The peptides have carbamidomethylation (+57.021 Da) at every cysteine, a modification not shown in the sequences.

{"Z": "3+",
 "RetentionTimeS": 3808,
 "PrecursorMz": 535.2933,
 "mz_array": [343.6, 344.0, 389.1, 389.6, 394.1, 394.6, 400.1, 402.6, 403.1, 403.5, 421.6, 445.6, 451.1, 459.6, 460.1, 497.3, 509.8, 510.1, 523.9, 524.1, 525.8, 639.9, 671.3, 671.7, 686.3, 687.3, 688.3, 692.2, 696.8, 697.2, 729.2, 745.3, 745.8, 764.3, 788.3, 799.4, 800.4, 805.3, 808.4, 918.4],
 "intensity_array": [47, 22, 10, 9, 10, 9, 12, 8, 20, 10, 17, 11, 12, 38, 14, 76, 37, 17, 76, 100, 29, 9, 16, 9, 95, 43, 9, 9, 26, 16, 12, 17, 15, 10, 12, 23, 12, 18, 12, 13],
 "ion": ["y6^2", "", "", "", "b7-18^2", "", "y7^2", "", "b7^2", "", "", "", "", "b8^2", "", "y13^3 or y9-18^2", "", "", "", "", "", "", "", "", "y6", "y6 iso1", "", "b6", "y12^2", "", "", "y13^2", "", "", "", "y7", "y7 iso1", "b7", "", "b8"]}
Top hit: NPDEHVILPEIISK
Estimated probability: 99%
Runners-up: none found
Theoretical neutral mass: 1602.8617 Da; Error: -2.3 ppm; Intensity explained: 48%; Bond coverage: 5 of 13; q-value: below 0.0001; Observed mass: 1602.858 Da; Order not shown by the fragments: D3-V6, P9-K14

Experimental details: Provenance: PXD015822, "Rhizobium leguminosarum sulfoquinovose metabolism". Sample source (organism): Rhizobium cf. leguminosarum. Proteolysis: trypsin. Mass spectrometer: LTQ Orbitrap Elite. Fragmentation method: CID. MS2 resolution: low (0.5 m/z tolerance).